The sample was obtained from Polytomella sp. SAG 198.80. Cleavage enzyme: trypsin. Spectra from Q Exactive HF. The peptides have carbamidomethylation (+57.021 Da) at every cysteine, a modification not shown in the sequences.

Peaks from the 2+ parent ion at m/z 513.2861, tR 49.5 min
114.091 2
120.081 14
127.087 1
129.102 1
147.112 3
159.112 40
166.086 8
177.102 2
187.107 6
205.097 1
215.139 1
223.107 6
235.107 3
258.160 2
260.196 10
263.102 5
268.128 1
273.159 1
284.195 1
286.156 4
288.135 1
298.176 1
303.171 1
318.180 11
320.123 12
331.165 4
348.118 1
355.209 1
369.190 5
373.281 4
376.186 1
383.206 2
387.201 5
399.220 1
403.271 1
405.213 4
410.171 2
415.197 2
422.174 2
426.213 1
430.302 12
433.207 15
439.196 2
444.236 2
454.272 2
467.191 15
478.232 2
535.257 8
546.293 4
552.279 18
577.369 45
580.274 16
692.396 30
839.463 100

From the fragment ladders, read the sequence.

The precursor ion at m/z 513.2861 carries charge 2+, so its neutral mass is 1024.558 Da.

y ladder from the C-terminus, baseline water + proton = 19.018:
y1 147.112: +128.094 = K
y2 260.196: +113.084 = L/I
y3 373.281: +113.085 = L/I
y4 430.302: +57.021 = G
y5 577.369: +147.067 = F
y6 692.396: +115.027 = D
y7 839.463: +147.067 = F
The last y ion falls 186.10 short of MH+, which corresponds to tentatively S + V, order unknown

These singly charged ions give only part of the sequence: [186.10]FDFGLLK. Any L could be I.

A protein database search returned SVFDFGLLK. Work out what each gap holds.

186.10 = SV (calculated 186.100)
Peptide mass: 1024.559 Da (calculated).

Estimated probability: 0.99
What each peak is: 120.081 immonium F; 129.102 y1-18; 147.112 y1; 159.112 a2; 177.102 internal FG-28; 187.107 b2; 205.097 internal FG; 235.107 internal FD-28; 260.196 y2; 263.102 internal FD; 284.195 internal GLL; 318.180 internal FGL; 320.123 internal DFG; 373.281 y3; 410.171 internal FDF; 430.302 y4; 433.207 internal DFGL; 467.191 internal FDFG; 577.369 y5; 692.396 y6; 839.463 y7